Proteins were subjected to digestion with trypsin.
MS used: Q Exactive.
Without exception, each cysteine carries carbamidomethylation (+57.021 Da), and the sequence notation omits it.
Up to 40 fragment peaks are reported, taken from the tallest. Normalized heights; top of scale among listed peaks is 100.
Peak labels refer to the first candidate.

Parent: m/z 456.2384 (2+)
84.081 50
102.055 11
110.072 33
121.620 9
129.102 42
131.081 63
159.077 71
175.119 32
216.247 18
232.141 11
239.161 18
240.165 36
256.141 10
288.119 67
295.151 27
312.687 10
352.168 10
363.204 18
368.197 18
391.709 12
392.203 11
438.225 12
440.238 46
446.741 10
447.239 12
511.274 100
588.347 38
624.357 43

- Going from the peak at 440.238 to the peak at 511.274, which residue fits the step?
  Peak-to-peak difference 71.036; matches alanine (A), residue mass 71.037.

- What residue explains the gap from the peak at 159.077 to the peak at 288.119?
  A residue mass of 129.043, that of glutamate (E), matches the observed gap of 129.042.

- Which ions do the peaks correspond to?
  y1 = 175.119, y2 = 232.141, y4 = 440.238, y5 = 511.274, y5^2 = 256.141, y6 = 624.357, y6^2 = 312.687, b2 = 159.077, b3 = 288.119, y3-NH3 = 352.168, y7-H2O^2 = 368.197, a2 = 131.081, prec-H2O^2 = 447.239, immonium E = 102.055, immonium H = 110.072

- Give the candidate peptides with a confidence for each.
  SAEIAAHGR (confidence 99%)

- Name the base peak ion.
  m/z 511.274 is y5: the last 5 residues (AAHGR), charge 1+.

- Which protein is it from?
  CTP synthase (glutamine hydrolyzing) (FRAAL6788, Q0RAX9), residues 8 to 16.

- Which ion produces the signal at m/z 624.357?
  That's y6 at m/z 624.357, in other words the last 6 residues (IAAHGR), charge 1+.

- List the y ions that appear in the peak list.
  y1, y2, y4, y5 and y6.